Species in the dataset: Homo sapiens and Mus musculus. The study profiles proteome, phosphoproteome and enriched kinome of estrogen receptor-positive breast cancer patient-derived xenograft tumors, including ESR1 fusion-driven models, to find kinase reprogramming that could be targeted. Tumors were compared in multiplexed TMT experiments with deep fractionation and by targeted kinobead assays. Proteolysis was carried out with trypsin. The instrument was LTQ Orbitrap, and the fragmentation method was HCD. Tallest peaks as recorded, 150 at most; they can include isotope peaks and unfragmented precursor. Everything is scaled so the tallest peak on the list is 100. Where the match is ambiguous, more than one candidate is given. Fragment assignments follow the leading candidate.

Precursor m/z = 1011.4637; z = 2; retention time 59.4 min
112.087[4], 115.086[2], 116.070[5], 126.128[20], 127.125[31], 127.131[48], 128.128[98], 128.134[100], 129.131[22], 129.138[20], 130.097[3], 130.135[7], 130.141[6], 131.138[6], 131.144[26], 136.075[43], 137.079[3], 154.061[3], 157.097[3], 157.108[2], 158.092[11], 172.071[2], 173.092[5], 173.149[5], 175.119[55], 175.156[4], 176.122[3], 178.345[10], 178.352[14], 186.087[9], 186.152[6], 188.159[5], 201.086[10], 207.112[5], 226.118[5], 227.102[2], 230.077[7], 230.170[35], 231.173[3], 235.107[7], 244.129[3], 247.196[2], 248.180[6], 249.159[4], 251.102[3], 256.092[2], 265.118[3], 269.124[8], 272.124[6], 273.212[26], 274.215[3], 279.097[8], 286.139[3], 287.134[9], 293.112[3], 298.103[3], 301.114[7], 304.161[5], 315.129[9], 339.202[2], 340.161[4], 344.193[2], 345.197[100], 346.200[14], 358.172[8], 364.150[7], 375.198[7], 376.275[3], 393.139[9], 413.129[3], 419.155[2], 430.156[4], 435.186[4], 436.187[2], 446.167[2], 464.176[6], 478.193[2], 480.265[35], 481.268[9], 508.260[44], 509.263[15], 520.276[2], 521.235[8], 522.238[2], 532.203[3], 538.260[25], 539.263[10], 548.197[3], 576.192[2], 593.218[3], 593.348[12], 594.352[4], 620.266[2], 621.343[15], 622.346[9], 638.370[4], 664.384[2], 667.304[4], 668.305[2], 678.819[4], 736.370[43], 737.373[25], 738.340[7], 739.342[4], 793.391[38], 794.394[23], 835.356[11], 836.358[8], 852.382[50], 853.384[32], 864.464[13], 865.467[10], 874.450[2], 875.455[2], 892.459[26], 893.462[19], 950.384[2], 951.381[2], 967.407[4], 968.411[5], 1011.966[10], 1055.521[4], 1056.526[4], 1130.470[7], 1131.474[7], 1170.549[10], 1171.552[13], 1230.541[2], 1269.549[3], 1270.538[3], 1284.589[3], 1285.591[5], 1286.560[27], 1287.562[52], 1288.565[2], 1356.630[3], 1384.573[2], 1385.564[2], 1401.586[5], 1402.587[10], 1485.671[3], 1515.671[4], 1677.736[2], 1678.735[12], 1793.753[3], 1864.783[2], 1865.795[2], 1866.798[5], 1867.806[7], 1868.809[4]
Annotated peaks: 175.119 is y1 +R; 304.161 is y2 +E; 375.198 is y3 +A; 538.260 is y4 +Y; 667.304 is y5 +E; 738.340 is y6 +A; 852.382 is y7 +N; 967.407 is y8 +D; 1130.470 is y9 +Y; 1286.560 is y11 +GV; 1401.586 is y12 +D; 1677.736 is y14 +YI; 345.197 is b1 +[TMT6plex]-D; 508.260 is b2 +Y; 621.343 is b3 +I; 736.370 is b4 +D; 793.391 is b5 +G; 892.459 is b6 +V; 1055.521 is b7 +Y; 1170.549 is b8 +D; 1284.589 is b9 +N; 157.108 is y1-H2O; 158.092 is y1-NH3; 287.134 is y2-NH3; 358.172 is y3-NH3; 521.235 is y4-NH3; 835.356 is y7-NH3; 950.384 is y8-NH3; 1384.573 is y12-NH3; 874.450 is b6-H2O; 480.265 is a2; 593.348 is a3; 864.464 is a6; 157.097 is GV internal; 173.092 is AE-CO internal; 186.087 is NA internal; 201.086 is AE internal; 207.112 is YA-CO internal; 230.077 is DN internal; 235.107 is YA internal; 251.102 is YD-CO internal; 265.118 is EY-CO internal; 272.124 is DGV internal; 279.097 is YD internal; 286.139 is IDG internal; 293.112 is EY internal; 301.114 is DNA internal; 315.129 is NAE internal; 364.150 is AEY internal; 393.139 is YDN internal; 430.156 is DNAE internal; 435.186 is DGVY internal; 464.176 is YDNA internal; 478.193 is NAEY internal; 112.087 is immonium R-NH3; 136.075 is immonium Y; 230.170 is tag ion; 126.128 is reporter; 127.125 is reporter; 127.131 is reporter; 128.128 is reporter; 128.134 is reporter; 129.131 is reporter; 129.138 is reporter; 130.135 is reporter; 130.141 is reporter; 131.138 is reporter; 131.144 is reporter; 137.079 is immonium Y isotope; 176.122 is y1 isotope; 231.173 is tag ion isotope; 346.200 is b1 isotope; 436.187 is DGVY internal isotope; 481.268 is a2 isotope; 509.263 is b2 isotope; 522.238 is y4-NH3 isotope; 539.263 is y4 isotope; 594.352 is a3 isotope; 622.346 is b3 isotope; 668.305 is y5 isotope; 737.373 is b4 isotope; 739.342 is y6 isotope; 794.394 is b5 isotope; 836.358 is y7-NH3 isotope; 853.384 is y7 isotope; 865.467 is a6 isotope; 875.455 is b6-H2O isotope; 893.462 is b6 isotope; 951.381 is y8-NH3 isotope; 1056.526 is b7 isotope; 1131.474 is y9 isotope; 1171.552 is b8 isotope; 1385.564 is y12-NH3 isotope
Top hit: [TMT6plex]-DYIDGVYDNAEYAER (secure)
Modifications: a TMT 6/10/11-plex tag on the N-terminus | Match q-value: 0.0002 | Species: Homo sapiens | Measured neutral mass: 2020.913 Da